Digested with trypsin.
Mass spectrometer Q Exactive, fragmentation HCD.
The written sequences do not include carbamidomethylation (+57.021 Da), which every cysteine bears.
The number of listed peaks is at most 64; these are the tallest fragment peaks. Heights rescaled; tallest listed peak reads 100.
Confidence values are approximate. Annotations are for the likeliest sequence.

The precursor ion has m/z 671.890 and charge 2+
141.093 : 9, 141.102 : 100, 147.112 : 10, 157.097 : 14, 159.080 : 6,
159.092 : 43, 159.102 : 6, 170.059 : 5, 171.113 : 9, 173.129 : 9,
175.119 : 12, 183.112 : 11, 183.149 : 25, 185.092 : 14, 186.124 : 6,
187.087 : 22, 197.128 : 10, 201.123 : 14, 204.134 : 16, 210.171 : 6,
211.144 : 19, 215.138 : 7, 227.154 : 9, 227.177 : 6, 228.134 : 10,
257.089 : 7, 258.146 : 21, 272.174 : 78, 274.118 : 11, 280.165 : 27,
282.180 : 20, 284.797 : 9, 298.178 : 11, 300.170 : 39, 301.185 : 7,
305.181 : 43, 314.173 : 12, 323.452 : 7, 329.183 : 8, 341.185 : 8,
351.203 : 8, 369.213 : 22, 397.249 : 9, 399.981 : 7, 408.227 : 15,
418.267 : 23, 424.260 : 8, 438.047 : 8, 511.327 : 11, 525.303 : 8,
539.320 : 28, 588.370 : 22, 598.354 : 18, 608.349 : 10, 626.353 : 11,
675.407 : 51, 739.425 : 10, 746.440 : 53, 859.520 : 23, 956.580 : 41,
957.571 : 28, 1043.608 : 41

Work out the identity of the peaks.
147.11 → y(1)
157.10 → SP-CO internal
159.09 → immonium W
171.11 → GL internal
183.15 → PL-CO internal
185.09 → SP internal
186.12 → y(2)-H2O
197.13 → LT-H2O internal
204.13 → y(2)
211.14 → PL internal
215.14 → LT internal
227.18 → LL internal
258.15 → SGL internal
272.17 → a(2)
274.12 → WS internal
280.17 → SPL-H2O internal
282.18 → PLA internal
298.18 → SPL internal
300.17 → b(2)
305.18 → y(3)
329.18 → LASG internal
369.21 → SPLA internal
418.27 → y(4)
539.32 → PLASGL internal
588.37 → y(6)
675.41 → y(7)
746.44 → y(8)
859.52 → y(9)
956.58 → y(10)
1043.61 → y(11)

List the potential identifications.
IWSPLASGLLTGK (0.99)

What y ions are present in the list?
y1, y2, y3, y4, y6, y7, y8, y9, y10 and y11.